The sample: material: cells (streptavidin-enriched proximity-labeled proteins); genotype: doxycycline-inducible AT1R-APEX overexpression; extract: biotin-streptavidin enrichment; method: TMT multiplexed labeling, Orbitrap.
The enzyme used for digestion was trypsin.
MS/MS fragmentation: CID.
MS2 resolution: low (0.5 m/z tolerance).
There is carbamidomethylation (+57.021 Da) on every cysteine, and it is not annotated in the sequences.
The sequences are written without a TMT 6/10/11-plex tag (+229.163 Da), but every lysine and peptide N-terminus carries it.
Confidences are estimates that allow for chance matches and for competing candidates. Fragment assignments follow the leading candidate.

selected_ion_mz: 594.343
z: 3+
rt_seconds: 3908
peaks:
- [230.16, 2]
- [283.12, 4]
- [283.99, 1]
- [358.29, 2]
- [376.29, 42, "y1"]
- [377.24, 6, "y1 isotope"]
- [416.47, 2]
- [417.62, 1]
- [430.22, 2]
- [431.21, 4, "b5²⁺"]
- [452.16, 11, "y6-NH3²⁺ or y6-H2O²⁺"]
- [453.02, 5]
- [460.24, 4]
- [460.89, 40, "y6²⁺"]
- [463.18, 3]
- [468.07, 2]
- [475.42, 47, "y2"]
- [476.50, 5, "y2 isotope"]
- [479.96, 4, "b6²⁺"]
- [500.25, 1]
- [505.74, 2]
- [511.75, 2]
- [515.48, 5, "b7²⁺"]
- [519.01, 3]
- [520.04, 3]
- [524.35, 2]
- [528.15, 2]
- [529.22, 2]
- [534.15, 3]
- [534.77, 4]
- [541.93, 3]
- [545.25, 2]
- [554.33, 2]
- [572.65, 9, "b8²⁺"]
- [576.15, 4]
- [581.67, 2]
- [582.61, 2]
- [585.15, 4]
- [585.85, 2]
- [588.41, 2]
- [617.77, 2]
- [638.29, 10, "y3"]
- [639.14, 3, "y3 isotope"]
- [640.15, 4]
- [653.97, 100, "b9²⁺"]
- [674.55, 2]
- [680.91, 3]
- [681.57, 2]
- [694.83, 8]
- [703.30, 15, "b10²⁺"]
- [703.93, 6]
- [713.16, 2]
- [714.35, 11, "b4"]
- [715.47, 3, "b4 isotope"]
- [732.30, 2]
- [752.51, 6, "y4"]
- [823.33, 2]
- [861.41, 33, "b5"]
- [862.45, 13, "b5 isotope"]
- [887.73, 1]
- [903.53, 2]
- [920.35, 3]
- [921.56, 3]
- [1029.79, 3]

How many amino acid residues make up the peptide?
Peptide length = 11 residues.

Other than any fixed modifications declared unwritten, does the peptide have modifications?
No reportable modification.

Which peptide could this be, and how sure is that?
- QIGWFPANYVK (prob. 99%)